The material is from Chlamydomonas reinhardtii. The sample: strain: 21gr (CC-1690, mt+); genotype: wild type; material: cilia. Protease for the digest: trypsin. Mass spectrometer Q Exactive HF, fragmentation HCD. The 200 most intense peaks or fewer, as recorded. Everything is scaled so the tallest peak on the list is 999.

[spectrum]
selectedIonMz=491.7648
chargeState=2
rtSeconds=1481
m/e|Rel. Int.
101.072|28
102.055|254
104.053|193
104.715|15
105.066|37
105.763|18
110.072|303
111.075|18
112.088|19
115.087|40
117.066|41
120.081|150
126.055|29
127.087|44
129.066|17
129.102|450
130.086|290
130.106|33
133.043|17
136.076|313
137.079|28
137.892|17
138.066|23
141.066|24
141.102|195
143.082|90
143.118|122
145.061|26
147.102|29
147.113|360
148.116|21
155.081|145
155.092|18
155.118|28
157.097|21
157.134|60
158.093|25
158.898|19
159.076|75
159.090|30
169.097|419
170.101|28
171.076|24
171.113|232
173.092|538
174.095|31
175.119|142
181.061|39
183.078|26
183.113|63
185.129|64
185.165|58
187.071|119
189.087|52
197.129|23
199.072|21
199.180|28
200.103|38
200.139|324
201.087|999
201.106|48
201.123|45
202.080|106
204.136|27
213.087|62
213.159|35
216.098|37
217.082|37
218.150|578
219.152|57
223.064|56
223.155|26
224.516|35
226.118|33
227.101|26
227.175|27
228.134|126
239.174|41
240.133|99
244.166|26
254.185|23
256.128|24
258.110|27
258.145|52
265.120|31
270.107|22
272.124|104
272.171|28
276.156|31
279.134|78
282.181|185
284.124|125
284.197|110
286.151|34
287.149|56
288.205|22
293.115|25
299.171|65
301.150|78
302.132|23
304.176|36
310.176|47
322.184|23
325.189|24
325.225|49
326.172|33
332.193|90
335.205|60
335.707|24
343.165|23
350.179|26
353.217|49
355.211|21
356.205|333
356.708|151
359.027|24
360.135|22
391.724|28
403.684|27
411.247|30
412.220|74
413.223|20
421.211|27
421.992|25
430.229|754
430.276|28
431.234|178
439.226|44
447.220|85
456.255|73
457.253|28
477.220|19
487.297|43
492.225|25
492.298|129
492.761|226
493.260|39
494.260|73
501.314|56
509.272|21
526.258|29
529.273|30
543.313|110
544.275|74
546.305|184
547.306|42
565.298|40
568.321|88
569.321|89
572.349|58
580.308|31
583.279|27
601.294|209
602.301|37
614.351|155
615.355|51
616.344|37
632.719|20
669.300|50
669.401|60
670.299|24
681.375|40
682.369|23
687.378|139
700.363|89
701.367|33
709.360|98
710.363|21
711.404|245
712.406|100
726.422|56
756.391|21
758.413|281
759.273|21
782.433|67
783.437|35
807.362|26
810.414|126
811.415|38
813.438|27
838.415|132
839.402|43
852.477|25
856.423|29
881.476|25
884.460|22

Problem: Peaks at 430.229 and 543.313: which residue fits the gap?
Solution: The distance between the peaks is 113.084, which fits the residue mass of leucine or isoleucine (L/I), 113.084.

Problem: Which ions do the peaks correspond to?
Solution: 147.113 (y1), 218.150 (y2), 430.229 (y4), 543.313 (y5), 614.351 (y6), 711.404 (y7), 356.205 (y7²⁺), 391.724 (y8²⁺), 201.087 (b2), 272.124 (b3), 129.102 (y1-H2O), 130.086 (y1-NH3), 200.139 (y2-H2O), 201.123 (y2-NH3), 412.220 (y4-H2O), 183.078 (b2-H2O), 173.092 (a2), 240.133 (internal-APA), 282.181 (internal-PAI), 284.124 (internal-PDA), 326.172 (internal-IPD), 353.217 (internal-APAI), 494.260 (internal-PAIPD), 565.298 (internal-PAIPDA), 102.055 (E immonium), 130.106 (y1-H2O+i), 148.116 (y1+i), 174.095 (a2+i), 219.152 (y2+i), 356.708 (y7²⁺+i), 413.223 (y4-H2O+i), 431.234 (y4+i), 615.355 (y6+i), 712.406 (y7+i)

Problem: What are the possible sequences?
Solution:
#1 AEAPAIPDAK (99%)

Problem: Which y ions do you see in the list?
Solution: y1, y2, y4, y5, y6, y7 and y8.

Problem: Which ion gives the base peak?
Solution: Peak at m/z 201.087, assigned b2: the first 2 residues (AE), charge 1+.